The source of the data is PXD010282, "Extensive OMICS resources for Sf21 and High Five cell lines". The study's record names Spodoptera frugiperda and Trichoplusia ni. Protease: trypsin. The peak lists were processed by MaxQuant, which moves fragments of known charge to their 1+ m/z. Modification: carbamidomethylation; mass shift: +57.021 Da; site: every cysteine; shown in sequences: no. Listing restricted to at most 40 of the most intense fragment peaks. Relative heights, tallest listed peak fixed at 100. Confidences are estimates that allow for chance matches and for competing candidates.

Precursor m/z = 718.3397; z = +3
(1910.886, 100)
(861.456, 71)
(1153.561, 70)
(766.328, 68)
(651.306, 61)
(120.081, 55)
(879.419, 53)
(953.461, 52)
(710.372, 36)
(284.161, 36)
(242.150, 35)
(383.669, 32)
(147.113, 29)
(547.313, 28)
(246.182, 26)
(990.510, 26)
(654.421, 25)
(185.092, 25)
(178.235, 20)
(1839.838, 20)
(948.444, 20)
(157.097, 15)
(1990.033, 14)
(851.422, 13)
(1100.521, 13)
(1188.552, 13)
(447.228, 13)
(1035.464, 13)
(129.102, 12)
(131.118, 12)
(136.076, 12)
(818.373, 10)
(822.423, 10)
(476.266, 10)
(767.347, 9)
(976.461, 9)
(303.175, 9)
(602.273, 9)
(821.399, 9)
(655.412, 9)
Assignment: LQASVQDLSSFDQYATEVK with an aluminium ion in place of three protons (+23.958 Da) (unlocalised) - 90%
Measured neutral mass: 2151.997 Da
Peak labels: 147.113: y1; 246.182: y2; 476.266: y4; 547.313: y5; 710.372: y6; 953.461: y8; 1100.521: y9; 242.150: b2; 766.328: b7; 879.419: b8; 129.102: y1-H2O; 821.399: y7-NH3; 948.444: b9-H2O; 1035.464: b10-H2O; 851.422: a8; 120.081: immonium F; 136.076: immonium Y